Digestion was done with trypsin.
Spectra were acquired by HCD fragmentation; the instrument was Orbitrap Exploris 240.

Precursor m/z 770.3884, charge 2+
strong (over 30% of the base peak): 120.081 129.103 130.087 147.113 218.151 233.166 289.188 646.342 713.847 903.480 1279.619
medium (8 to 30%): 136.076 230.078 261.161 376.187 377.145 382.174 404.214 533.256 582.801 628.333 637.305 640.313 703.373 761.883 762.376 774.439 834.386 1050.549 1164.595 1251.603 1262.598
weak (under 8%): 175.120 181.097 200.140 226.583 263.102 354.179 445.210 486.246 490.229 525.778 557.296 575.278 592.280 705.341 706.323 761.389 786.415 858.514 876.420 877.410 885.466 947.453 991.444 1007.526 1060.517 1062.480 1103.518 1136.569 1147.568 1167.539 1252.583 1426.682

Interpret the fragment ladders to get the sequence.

The 2+ precursor at m/z 770.3884 corresponds to a neutral mass of 1538.762 Da.

y series (read from the C-terminus; start 19.018, water plus a proton):
y1 147.113: +128.095 = K
y2 218.151: +71.038 = A
y3 289.188: +71.037 = A
y4 404.214: +115.026 = D
y5 533.256: +129.042 = E
y6 646.342: +113.086 = L/I
y7 774.439: +128.097 = K
y8 903.480: +129.041 = E
y9 1050.549: +147.069 = F
y10 1164.595: +114.046 = N
y11 1279.619: +115.024 = D
y12 1426.682: +147.063 = F
Intact peptide (MH+) less the final y ion: 113.09 = L/I

Reading the b ions from the N-terminus, with a proton (1.007) as the start:
b2 261.161: +260.154 = possibly F + L/I (order not shown)
b3 376.187: +115.026 = D
b4 490.229: +114.042 = N
b5 637.305: +147.076 = F
b ion 1007.526: +370.221 = a gap (residues unknown)
b ion 1136.569: +129.043 = E
b ion 1251.603: +115.034 = D
Beyond the last b ion, up to the whole peptide (MH+, less water): 270.16 = possibly N + R (order not shown)

matched_peptide = LFDNFEKLEDAAK; calculated_mass = 1538.762 Da. The masses do not tell L from I, so that choice is not read from the ladders.

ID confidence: almost certain
Annotation:
| m/z | ion |
|---|---|
| 120.081 | imm(F) |
| 129.103 | y1-H2O |
| 130.087 | y1-NH3 |
| 147.113 | y1 |
| 200.140 | y2-H2O |
| 218.151 | y2 |
| 230.078 | internal-DN |
| 233.166 | a2 |
| 261.161 | b2 |
| 263.102 | internal-FD |
| 289.188 | y3 |
| 376.187 | b3 |
| 377.145 | internal-FDN |
| 404.214 | y4 |
| 490.229 | b4 |
| 525.778 | y9^2+ |
| 533.256 | y5 |
| 582.801 | y10^2+ |
| 628.333 | y6-H2O |
| 637.305 | b5 |
| 640.313 | y11^2+ |
| 646.342 | y6 |
| 705.341 | y12-NH3^2+ |
| 713.847 | y12^2+ |
| 761.389 | precursor-H2O^2+ |
| 761.883 | precursor-NH3^2+ |
| 774.439 | y7 |
| 876.420 | b7-H2O |
| 877.410 | b7-NH3 |
| 885.466 | y8-H2O |
| 903.480 | y8 |
| 1007.526 | b8 |
| 1050.549 | y9 |
| 1136.569 | b9 |
| 1147.568 | y10-NH3 |
| 1164.595 | y10 |
| 1251.603 | b10 |
| 1262.598 | y11-NH3 |
| 1279.619 | y11 |
| 1426.682 | y12 |